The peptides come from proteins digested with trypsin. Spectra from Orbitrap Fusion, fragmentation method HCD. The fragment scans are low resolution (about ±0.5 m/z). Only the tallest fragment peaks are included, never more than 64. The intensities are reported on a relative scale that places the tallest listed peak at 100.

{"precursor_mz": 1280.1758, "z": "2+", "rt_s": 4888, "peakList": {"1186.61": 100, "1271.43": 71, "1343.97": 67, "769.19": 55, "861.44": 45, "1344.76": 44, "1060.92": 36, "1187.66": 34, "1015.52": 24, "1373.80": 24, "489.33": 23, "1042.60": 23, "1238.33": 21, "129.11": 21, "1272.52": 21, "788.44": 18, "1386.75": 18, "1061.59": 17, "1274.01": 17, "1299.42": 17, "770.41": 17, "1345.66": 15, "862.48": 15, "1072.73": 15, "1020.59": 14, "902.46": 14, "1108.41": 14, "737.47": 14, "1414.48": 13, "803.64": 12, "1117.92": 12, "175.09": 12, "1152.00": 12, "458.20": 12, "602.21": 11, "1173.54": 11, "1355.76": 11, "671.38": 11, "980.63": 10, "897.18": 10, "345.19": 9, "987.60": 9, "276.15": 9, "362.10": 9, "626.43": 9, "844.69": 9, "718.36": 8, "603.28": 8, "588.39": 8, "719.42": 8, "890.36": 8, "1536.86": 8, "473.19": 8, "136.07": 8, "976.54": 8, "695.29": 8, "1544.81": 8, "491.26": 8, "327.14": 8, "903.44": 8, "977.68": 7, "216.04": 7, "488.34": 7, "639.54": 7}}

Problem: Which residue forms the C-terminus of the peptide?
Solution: That is arginine (R).

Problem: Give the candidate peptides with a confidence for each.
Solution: SKELGSSVNLGTSLPLDSWVNVTR (confidence 99%)

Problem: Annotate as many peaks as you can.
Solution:
- y1, 175.09
- b2, 216.04
- y2, 276.15
- b3-H2O, 327.14
- b3, 345.19
- b4, 458.20
- y4, 489.33
- y5, 588.39
- b6, 602.21
- b7-H2O, 671.38
- b8, 788.44
- y7, 861.44
- y7 13C, 862.48
- b9, 902.46
- b9 13C, 903.44
- y8, 976.54
- a10, 987.60
- b10, 1015.52
- y20-H2O²⁺, 1042.60
- b12, 1173.54
- y10, 1186.61
- y10 13C, 1187.66
- prec-H2O²⁺, 1271.43
- b14-H2O, 1355.76
- b14, 1373.80
- y12, 1386.75
- y14, 1544.81

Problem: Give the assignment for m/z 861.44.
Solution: m/z: 861.44 | Ion: y7 | Description: the last 7 residues (SWVNVTR), charge 1+